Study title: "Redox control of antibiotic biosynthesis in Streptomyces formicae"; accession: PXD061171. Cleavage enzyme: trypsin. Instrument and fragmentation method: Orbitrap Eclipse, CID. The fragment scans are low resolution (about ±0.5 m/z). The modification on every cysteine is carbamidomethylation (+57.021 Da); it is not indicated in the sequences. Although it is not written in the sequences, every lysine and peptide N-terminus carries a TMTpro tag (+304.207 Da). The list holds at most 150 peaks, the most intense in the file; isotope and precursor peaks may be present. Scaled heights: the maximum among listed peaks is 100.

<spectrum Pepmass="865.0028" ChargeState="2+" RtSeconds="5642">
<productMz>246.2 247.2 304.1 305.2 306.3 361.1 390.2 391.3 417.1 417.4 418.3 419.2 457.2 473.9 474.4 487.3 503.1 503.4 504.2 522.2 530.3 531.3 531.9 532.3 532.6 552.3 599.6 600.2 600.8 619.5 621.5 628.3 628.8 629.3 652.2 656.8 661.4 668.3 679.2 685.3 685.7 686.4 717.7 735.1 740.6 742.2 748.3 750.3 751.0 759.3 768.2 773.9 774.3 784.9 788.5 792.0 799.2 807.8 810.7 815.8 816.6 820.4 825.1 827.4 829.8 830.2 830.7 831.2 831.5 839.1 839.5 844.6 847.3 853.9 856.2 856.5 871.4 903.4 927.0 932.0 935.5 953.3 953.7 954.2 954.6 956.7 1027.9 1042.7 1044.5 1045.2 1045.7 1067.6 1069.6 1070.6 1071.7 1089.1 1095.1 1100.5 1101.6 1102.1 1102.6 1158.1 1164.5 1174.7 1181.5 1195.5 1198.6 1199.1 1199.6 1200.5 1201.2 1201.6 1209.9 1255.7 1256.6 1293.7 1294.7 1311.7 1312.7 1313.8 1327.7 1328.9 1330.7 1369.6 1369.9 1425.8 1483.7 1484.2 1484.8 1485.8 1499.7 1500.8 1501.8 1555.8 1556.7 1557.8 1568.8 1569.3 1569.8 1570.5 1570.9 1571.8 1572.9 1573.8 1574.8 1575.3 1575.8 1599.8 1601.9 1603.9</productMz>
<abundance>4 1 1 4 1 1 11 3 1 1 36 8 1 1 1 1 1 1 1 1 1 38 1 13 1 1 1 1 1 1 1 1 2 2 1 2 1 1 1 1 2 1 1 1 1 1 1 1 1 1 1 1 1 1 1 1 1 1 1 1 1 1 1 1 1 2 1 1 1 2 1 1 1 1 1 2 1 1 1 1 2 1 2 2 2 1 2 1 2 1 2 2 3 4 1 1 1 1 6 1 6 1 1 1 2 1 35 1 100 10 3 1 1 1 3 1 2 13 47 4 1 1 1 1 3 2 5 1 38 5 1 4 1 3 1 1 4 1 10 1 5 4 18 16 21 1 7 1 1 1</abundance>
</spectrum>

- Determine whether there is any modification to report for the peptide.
  No.

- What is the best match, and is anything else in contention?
  1. ILPGPSSLWLDAR (very high)

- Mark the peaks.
  531.3,b2
418.3,b1
1198.6,y11
1311.7,y12
390.2,a1
419.2,b1 M+1
1101.6,y10
1483.7,b11
246.2,y2
1069.6,b8
656.8,y12 2+

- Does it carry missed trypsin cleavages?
  No.

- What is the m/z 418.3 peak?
  m/z 418.3 is labelled b1, which refers to the first residue (I), charge 1+.